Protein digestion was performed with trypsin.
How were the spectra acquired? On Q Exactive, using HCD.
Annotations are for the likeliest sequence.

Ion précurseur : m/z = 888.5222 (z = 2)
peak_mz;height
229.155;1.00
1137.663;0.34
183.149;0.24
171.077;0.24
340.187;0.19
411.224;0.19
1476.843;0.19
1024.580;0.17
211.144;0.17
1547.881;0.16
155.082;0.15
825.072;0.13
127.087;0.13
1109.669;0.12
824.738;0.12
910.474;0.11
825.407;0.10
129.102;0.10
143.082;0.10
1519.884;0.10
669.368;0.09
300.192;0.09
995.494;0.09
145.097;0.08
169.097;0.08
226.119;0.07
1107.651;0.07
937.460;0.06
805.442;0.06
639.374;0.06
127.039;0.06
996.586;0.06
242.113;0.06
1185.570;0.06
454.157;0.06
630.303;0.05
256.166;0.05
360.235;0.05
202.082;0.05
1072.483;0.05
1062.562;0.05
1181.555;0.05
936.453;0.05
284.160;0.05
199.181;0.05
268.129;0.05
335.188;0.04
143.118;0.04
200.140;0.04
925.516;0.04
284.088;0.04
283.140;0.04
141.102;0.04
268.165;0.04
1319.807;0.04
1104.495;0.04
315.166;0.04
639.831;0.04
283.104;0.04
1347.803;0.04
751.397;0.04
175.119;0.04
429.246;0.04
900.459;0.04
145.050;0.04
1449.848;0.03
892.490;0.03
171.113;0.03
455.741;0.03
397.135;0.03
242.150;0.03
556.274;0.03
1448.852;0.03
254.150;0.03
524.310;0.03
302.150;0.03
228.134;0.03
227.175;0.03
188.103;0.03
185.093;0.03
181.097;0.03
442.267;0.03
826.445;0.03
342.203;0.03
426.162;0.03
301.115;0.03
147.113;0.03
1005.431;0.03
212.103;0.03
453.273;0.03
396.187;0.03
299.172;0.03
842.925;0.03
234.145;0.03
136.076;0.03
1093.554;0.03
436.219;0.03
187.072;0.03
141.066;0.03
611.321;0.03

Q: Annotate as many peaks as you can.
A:
  229.155 y2
  300.192 y3
  639.374 y6
  227.175 b2
  342.203 b3
  826.445 b7
  925.516 b8
  1024.580 b9
  1137.663 b10
  1347.803 b12
  1476.843 b13
  1547.881 b14
  211.144 y2-H2O
  411.224 y4-H2O
  524.310 y5-H2O
  199.181 a2
  996.586 a9
  1109.669 a10
  1319.807 a12
  1448.852 a13
  1519.884 a14
  340.187 internal PIE
  453.273 internal LPIE
  1449.848 a13 iso1

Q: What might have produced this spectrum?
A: LLDVDNRVVLPIEAPI (confidence 0.90)

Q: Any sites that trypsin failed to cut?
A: The chain stayed uncut after R7, which makes 1.